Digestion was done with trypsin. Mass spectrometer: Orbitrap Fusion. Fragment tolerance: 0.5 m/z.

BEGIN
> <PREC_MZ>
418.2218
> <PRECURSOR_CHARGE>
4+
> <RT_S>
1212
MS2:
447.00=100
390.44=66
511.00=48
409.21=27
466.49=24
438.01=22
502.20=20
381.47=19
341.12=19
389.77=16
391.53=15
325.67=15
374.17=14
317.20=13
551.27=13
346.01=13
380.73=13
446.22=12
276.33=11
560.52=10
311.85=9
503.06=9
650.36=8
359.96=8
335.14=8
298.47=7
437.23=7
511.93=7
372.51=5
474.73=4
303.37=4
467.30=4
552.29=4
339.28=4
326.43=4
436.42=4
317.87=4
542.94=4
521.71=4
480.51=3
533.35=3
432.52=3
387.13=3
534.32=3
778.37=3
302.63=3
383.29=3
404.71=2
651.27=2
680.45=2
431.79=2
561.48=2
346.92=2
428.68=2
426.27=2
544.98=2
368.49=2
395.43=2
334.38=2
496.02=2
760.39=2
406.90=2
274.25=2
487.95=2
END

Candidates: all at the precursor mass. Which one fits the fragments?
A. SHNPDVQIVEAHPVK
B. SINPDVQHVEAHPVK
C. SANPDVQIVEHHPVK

The answer is SHNPDVQIVEAHPVK, option A. How many b and y ions match? 19 for A, 10 for B and 5 for C.

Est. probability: 99%
Interpreted peaks:
b5++ or y5++: 276.33
b6++: 325.67
b3: 339.28
y9+++ or y6++: 341.12
y10+++: 374.17
b7-H2O++: 380.73
b7++: 389.77
y7++: 390.44
b8++: 446.22
y8++: 447.00
y9++: 511.00
y5 or b5: 551.27
y10++ or b10++: 560.52
b6: 650.36
b6 M+1: 651.27
y6: 680.45
b7: 778.37